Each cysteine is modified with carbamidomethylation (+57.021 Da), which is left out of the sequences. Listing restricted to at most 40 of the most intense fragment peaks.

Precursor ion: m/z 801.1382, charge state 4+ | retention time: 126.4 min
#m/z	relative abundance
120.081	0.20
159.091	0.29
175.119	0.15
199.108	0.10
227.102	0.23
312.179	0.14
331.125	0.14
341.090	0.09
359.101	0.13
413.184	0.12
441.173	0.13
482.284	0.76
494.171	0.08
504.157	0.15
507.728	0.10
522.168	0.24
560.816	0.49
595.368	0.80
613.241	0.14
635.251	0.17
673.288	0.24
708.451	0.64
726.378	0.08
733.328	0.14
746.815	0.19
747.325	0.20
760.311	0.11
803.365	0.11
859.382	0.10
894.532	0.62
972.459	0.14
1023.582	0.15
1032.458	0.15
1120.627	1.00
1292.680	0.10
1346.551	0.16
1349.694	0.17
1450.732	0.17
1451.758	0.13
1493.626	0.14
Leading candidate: QCSYLVGSHMAEFLQTGGDPEWLLGLHR (90%)
Formula: C142H213N39O42S2; Share of listed intensity explained: 86%; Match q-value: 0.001; Protein: Sestrin-2 (SESN2, P58004); Protein's organism: Homo sapiens; Specificity: one end was not made by the enzyme; Order not shown by the fragments: Q1-H9, M10-Q15, G18-D19, G25-L26
Fragment assignments: imm(F) = 120.081 | imm(W) = 159.091 | y1 = 175.119 | PE-CO internal = 199.108 | PE internal = 227.102 | y2 = 312.179 | TGGD internal = 331.125 | b3-NH3 = 359.101 | PEW internal = 413.184 | y4 = 482.284 | b9-H2O^2 = 507.728 | b4-NH3 = 522.168 | y9^2 = 560.816 | y5 = 595.368 | b5-NH3 = 635.251 | b12-H2O^2 = 673.288 | y6 = 708.451 | b6-H2O = 733.328 | b13-H2O^2 = 746.815 | b14-H2O^2 = 803.365 | y7 = 894.532 | y8 = 1023.582 | b9 = 1032.458 | y9 = 1120.627 | y11 = 1292.680 | b12-NH3 = 1346.551 | y12 = 1349.694 | y13 = 1450.732 | b13-NH3 = 1493.626

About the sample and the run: Origin (species): Homo sapiens. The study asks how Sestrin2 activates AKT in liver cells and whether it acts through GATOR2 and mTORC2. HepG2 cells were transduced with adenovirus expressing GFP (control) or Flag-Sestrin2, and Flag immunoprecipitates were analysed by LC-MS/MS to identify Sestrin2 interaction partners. Sample conditions: strain: HepG2; material: cell lysate; extract: anti-Flag pull-down; time: 24 h after adenovirus. Digested with trypsin. For these measurements the instrument was Orbitrap Fusion and fragmentation was done by HCD.